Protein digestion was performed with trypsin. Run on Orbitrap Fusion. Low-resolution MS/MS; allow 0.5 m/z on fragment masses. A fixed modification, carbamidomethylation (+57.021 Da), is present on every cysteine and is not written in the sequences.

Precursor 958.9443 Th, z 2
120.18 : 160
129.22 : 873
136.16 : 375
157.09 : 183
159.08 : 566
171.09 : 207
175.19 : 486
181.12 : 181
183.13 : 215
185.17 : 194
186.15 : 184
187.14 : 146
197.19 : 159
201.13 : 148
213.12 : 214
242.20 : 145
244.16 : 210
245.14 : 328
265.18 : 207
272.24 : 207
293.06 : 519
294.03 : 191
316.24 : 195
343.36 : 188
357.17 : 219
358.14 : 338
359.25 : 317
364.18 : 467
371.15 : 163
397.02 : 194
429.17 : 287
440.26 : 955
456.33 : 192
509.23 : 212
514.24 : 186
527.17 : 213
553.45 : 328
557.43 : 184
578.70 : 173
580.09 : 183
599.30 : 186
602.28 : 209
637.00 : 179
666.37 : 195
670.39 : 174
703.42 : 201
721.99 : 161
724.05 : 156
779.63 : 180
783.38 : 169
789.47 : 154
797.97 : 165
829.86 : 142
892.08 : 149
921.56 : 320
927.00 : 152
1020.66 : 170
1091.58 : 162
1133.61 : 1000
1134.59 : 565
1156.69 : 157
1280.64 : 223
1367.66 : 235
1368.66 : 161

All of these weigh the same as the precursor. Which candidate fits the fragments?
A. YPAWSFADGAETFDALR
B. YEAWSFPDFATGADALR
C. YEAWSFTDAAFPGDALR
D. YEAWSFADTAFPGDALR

The answer is B, YEAWSFPDFATGADALR. Totals of matched b and y ions: 3 for A, 11 for B, 8 for C and 8 for D.

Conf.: very strong
Peak identities: 1133.61 -> y11; 159.08 -> imm W; 1134.59 -> y11 M+1; 293.06 -> b2; 175.19 -> y1; 364.18 -> b3; 921.56 -> y9; 359.25 -> y3; 1367.66 -> y13; 1280.64 -> y12; 602.28 -> y6; 265.18 -> a2; 703.42 -> y7; 456.33 -> y4-H2O; 157.09 -> y1-H2O; 1368.66 -> y13 M+1; 120.18 -> imm F